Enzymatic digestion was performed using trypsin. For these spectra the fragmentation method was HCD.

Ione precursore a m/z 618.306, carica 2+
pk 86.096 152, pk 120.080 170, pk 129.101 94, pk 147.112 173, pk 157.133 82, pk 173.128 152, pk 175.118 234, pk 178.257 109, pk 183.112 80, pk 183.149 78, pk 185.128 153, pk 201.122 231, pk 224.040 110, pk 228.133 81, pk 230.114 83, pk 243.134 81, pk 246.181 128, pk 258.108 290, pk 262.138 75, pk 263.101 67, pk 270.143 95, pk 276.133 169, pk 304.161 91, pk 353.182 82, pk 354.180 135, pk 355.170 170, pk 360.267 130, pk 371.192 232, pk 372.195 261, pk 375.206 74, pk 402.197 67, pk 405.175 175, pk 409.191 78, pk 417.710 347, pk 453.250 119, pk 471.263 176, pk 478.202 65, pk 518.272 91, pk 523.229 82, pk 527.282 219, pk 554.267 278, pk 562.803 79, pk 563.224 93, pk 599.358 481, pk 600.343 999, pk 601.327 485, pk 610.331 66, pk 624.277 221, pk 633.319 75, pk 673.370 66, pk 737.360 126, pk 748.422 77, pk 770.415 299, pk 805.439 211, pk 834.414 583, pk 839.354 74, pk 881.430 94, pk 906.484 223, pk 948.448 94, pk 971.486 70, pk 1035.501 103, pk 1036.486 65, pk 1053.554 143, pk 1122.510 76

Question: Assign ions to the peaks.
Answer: 175.118 is y1; 409.191 is y3; 523.229 is y4; 624.277 is y5; 737.360 is y6; 834.414 is y7; 417.710 is y7++; 948.448 is y8; 1035.501 is y9; 1122.510 is y10; 201.122 is b2; 402.197 is b4; 770.415 is y7-CH4SO; 971.486 is y9-CH4SO; 183.112 is b2-H2O; 270.143 is b3-H2O; 173.128 is a2; 86.096 is imm L/I

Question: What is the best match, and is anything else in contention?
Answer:
* LSSNPLTNSM[Oxidation]R (prob. 99%)

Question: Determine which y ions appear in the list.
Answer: y1, y3, y4, y5, y6, y7, y8, y9 and y10.

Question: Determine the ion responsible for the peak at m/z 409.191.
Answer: m/z 409.191 is assigned as y3, that is, the last 3 residues (SMR), charge 1+.

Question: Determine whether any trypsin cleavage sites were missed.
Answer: Missed sites: 0.

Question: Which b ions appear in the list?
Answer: b2 and b4.